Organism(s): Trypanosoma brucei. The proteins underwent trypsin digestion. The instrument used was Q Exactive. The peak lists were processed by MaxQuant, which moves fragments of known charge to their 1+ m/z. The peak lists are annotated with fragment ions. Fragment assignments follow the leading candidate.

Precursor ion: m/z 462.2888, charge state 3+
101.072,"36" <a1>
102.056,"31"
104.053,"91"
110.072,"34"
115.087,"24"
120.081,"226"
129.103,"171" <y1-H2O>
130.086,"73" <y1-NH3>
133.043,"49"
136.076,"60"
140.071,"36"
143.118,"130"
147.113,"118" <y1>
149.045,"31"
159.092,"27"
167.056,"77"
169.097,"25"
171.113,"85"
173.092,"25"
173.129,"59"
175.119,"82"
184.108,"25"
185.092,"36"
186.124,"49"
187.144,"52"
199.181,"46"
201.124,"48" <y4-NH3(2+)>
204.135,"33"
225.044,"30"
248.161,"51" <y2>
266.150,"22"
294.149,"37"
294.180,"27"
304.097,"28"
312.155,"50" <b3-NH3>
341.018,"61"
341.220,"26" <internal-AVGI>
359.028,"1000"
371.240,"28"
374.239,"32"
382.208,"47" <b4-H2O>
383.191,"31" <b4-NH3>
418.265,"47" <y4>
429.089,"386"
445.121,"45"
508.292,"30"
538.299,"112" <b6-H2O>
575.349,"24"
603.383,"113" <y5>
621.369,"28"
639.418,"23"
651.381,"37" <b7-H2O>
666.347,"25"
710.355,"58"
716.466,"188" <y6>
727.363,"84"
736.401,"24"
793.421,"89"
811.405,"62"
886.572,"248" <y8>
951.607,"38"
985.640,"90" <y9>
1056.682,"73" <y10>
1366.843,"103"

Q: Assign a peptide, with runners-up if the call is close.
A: QTVAVGIIK(cam)AVTK
Est. probability: 90%

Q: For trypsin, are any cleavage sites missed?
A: Missed cleavages: none.

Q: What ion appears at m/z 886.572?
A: m/z 886.572 corresponds to y8, i.e. the last 8 residues (GIIKAVTK), charge 1+.

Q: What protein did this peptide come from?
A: Elongation factor 1-alpha 1 (TEF1, P86934), residues 419 to 431; the same sequence is also encoded elsewhere (other genes: 1).

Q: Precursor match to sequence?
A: From the calculated m/z, 462.2889, an error of -0.3 ppm follows.